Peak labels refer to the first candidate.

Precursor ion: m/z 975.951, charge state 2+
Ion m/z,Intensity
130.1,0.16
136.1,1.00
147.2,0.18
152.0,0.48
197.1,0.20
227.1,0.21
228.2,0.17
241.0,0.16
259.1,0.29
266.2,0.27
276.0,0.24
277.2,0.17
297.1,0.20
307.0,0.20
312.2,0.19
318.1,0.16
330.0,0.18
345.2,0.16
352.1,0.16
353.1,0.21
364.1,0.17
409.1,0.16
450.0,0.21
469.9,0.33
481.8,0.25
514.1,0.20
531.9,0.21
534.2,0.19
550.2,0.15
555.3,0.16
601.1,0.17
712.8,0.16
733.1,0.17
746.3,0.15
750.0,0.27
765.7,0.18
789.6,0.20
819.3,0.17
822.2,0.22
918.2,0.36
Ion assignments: 147.2 y1, 276.0 y2, 819.3 y7, 918.2 y8, 601.1 y11^2, 750.0 b6, 241.0 b2-H2O, 555.3 b5-H3PO4, 733.1 b6-NH3, 822.2 b8-H3PO4, 259.1 b2 or y2-NH3
Peptide call: EELNS(ph)PVAIVDADLEEK
Confidence in the match: almost certain
Chemical formula: C80H132N19O35P; Calculated mass: 1949.8871 Da; Explained intensity: 26%; Cleavages seen: 5 of 16

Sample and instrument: Organism(s): Mus musculus. Analysis was carried out on Orbitrap Fusion Lumos. The fragment scans are low resolution (about ±0.5 m/z).